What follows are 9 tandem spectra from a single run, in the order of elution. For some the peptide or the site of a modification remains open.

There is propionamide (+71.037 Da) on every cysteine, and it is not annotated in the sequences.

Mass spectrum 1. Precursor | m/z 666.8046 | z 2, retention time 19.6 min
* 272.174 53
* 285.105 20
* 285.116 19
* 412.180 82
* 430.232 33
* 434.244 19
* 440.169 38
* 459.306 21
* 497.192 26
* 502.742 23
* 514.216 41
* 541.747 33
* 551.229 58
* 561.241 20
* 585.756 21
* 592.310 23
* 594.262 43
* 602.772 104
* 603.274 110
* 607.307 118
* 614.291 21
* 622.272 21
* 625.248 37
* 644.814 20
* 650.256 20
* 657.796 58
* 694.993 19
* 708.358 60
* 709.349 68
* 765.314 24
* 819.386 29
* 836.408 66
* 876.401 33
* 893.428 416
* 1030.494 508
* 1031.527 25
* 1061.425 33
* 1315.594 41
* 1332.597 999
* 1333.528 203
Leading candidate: GACHGQTGMFPR (confidence 0.99)
Formula: C55H85N19O16S2
Precursor mass error: +6.3 ppm
Bond coverage: 7 of 11
Order not shown by the fragments: G1-A2, G8-F10, P11-R12
Matched peaks:
272.17,y(2)
285.11,b(3)-H2O
440.17,b(4)
497.19,b(5)
594.26,y(10)-NH3++
602.77,y(10)++
603.27,y(10)++ 13C
607.31,y(5)
625.25,b(6)
657.80,p-H2O++
708.36,y(6)
765.31,b(8)-H2O
819.39,y(7)-NH3
836.41,y(7)
876.40,y(8)-NH3
893.43,y(8)
1030.49,y(9)
1061.43,b(10)
1332.60,p

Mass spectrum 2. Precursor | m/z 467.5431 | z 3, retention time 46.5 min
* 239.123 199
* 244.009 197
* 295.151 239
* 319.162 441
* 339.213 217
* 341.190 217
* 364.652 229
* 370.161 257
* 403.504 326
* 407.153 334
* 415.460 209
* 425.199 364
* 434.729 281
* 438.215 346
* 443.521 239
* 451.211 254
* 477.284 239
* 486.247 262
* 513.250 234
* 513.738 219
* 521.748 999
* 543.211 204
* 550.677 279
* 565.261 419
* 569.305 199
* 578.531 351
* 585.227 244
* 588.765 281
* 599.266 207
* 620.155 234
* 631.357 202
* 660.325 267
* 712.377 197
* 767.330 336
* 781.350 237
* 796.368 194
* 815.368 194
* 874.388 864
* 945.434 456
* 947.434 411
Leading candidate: DGWPAMCIHGDK (confidence 0.90)
Formula: C60H89N17O18S2
Precursor mass error: +4.4 ppm
Bond coverage: 5 of 11
Order not shown by the fragments: D1-W3, M6-C7, I8-H9, G10-K12
Matched peaks:
319.16,y(3)
425.20,internal CIH
438.22,y(4)-H2O
521.75,y(9)++
569.31,y(5)
874.39,y(7)
945.43,y(8)

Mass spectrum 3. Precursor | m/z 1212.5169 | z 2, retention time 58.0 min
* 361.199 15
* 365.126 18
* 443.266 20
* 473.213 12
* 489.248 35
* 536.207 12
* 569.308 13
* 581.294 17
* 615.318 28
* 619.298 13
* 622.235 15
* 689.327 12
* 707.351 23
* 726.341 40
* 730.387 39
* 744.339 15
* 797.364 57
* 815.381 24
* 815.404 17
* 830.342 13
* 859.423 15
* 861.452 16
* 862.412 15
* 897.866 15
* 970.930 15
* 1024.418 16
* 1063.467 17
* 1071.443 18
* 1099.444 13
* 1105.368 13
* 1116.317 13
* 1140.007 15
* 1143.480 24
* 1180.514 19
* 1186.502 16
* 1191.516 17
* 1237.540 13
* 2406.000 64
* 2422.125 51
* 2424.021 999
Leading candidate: ETVGDLEAMNEM[Oxidation]NDELQENAR (confidence 0.50) / ETVGDLEAM[Oxidation]NEMNDELQENAR (confidence 0.35)
Matched peaks under the best match:
489.25,y(4)
726.34,b(7)-H2O
730.39,y(6)
744.34,b(7)
797.36,b(8)-H2O
815.38,b(8)
859.42,y(7)

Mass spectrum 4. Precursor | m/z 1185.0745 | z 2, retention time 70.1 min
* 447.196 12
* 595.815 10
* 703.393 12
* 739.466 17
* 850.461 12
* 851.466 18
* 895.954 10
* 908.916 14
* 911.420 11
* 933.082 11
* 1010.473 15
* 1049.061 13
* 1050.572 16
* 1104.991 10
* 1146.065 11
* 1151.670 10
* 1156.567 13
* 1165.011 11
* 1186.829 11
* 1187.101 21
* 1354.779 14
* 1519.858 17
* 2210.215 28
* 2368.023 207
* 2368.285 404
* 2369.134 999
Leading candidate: DSLEKQEESITVQTM[Oxidation]MNTLR (confidence 0.30) / DSLEKQEESITVQTMM[Oxidation]NTLR (confidence 0.25)
Matched peaks under the best match:
1010.47,y(8)
2369.13,p

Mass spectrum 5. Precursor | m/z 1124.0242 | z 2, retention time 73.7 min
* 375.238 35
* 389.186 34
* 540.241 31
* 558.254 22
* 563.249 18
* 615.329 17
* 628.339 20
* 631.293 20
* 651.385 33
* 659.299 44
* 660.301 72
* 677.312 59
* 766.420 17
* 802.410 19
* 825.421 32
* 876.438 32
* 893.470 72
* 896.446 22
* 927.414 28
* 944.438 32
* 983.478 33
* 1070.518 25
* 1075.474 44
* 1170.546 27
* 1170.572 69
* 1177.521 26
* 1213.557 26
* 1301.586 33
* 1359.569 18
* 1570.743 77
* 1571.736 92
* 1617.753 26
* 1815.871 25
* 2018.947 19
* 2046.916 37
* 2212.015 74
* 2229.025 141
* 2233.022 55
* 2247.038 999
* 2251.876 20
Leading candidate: SIGSSGTSPPYCCVDLYSLR (confidence 0.90)
Formula: C96H151N25O33S2
Precursor mass error: -0.4 ppm
Bond coverage: 7 of 19
Order not shown by the fragments: S1-I2, G3-S5, G6-S8, P9-Y11, C12-V14, L16-Y17, S18-R20
Matched peaks:
375.24,y(3)
651.39,y(5)
659.30,b(8)-H2O
677.31,b(8)
766.42,y(6)
1213.56,y(9)
1570.74,y(12)
1571.74,y(12) 13C
1815.87,y(15)
2046.92,y(18)
2247.04,p

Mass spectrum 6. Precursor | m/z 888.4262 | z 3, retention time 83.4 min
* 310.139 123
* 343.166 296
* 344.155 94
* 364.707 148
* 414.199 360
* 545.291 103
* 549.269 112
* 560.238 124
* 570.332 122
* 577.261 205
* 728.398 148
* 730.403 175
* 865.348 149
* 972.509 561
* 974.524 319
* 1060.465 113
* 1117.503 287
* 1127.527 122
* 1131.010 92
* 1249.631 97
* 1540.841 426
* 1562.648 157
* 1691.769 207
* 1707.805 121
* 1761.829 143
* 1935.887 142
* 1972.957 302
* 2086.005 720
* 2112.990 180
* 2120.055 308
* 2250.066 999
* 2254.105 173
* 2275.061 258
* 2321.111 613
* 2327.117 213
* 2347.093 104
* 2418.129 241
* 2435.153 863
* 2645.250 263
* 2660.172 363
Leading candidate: DINAYNCEEPTEKLPFPIIDDR (confidence 0.90)
Formula: C117H179N29O40S
Precursor mass error: -0.6 ppm
Bond coverage: 9 of 21
Order not shown by the fragments: D1-I2, P10-L14, P15-F16, P17-R22
Matched peaks:
343.17,b(3)
364.71,y(6)++
414.20,b(4)
549.27,a(5)
560.24,b(5)-NH3
577.26,b(5)
728.40,y(6)
865.35,b(7)
972.51,y(8)
1540.84,y(13)
1691.77,b(14)
1935.89,b(16)
1972.96,y(16)
2250.07,y(18)
2321.11,y(19)
2418.13,y(20)-NH3
2435.15,y(20)

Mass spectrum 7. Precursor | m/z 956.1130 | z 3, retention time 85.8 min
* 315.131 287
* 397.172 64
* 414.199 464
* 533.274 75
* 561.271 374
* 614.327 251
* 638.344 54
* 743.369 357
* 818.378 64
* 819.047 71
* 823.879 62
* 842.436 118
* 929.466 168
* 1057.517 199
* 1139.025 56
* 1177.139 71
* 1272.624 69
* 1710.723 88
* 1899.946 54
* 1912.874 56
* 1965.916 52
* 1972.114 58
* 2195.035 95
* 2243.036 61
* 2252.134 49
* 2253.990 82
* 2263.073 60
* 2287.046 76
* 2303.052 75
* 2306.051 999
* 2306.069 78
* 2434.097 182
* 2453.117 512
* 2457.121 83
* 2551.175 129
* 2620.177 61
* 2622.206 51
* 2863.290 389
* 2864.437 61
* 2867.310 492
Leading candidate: QVDAESWKTTPYQIACGISHTASCK (confidence 0.60)
Matched peaks:
397.17,b(4)-NH3
414.20,b(4)
2287.05,b(20)
2306.07,y(20)-H2O
2453.12,y(21)
2622.21,y(23)-NH3

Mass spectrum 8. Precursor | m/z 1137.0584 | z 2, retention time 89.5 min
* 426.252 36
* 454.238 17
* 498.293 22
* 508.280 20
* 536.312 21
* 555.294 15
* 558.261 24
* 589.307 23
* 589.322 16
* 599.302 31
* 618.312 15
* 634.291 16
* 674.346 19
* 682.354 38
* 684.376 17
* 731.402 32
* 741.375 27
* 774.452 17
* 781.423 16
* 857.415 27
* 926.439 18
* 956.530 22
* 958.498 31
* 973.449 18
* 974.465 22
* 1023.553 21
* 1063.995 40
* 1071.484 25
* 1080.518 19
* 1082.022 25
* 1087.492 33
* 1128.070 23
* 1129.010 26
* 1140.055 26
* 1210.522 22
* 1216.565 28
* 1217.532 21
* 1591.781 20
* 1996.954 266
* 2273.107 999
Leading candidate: LYPWGIVEVENPGHCDFVK (confidence 0.99)
Formula: C106H153N25O29S
Precursor mass error: +1.6 ppm
Bond coverage: 9 of 18
Order not shown by the fragments: P3-W4, G5-E8, V9-E10, P12-H14, D16-V18
Matched peaks:
508.28,y(4)
599.30,b(5)-H2O
682.35,internal PWGIVE
857.42,y(15)++
958.50,b(8)
973.45,y(8)
1064.00,b(18)++
1080.52,y(18)++
1087.49,y(9)
1591.78,b(14)
1996.95,y(17)
2273.11,p

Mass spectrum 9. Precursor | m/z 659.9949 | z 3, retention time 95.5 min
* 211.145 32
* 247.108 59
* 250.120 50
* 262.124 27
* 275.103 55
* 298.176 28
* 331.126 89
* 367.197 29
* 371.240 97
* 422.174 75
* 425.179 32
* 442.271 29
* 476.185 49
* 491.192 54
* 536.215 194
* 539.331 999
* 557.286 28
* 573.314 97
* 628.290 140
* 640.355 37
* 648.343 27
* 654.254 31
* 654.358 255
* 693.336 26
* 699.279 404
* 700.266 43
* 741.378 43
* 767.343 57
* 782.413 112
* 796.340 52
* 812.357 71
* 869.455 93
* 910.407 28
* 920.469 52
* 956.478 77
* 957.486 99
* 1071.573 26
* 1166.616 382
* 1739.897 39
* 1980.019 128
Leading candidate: [Acetyl]-M[Oxidation]HDSGLLNITKVSFSDR (confidence 0.60)
Matched peaks:
640.36,y(11)++
699.28,b(6)
812.36,b(7)
1166.62,y(10)

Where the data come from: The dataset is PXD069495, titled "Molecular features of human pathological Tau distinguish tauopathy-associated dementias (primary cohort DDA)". Species sampled: Homo sapiens. Recorded for this sample: material: cerebral cortex; clinical group: Alzheimer disease; extract: sarkosyl-insoluble fraction. The digesting enzyme was trypsin. Spectra from timsTOF Pro.